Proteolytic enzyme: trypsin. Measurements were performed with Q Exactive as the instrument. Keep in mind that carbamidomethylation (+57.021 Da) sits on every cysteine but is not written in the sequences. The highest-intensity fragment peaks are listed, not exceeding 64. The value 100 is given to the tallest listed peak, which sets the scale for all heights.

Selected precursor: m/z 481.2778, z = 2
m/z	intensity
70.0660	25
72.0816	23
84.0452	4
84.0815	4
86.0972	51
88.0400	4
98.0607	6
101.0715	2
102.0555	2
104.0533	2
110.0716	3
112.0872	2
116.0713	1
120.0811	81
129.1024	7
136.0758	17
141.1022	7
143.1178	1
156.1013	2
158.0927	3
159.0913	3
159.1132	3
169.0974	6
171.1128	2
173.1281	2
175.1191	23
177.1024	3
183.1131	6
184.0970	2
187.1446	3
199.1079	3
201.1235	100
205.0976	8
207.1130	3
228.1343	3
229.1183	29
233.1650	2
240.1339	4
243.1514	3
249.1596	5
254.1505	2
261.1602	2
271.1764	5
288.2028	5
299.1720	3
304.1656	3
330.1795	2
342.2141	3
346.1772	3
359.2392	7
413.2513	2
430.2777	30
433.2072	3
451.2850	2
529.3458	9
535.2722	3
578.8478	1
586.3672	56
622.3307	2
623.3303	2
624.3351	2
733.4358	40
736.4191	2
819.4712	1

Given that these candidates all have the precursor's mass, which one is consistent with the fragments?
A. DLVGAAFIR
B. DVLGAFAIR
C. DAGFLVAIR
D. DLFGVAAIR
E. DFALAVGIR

(D)
Match counts for b and y ions: 4 for A, 3 for B, 3 for C, 9 for D and 2 for E.

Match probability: 0.99
Fragment annotation: 175.12 is y1 | 288.20 is y2 | 359.24 is y3 | 430.28 is y4 | 529.35 is y5 | 586.37 is y6 | 733.44 is y7 | 229.12 is b2 | 433.21 is b4 | 158.09 is y1-NH3 | 271.18 is y2-NH3 | 342.21 is y3-NH3 | 413.25 is y4-NH3 | 88.04 is a1 | 201.12 is a2 | 143.12 is int VA-CO | 171.11 is int VA | 177.10 is int FG-CO | 205.10 is int FG | 228.13 is int GVA | 233.17 is int LF-CO | 261.16 is int LF | 299.17 is int GVAA | 304.17 is int FGV | 72.08 is Imm-V | 86.10 is Imm-L/I | 112.09 is Imm-R-NH3 | 120.08 is Imm-F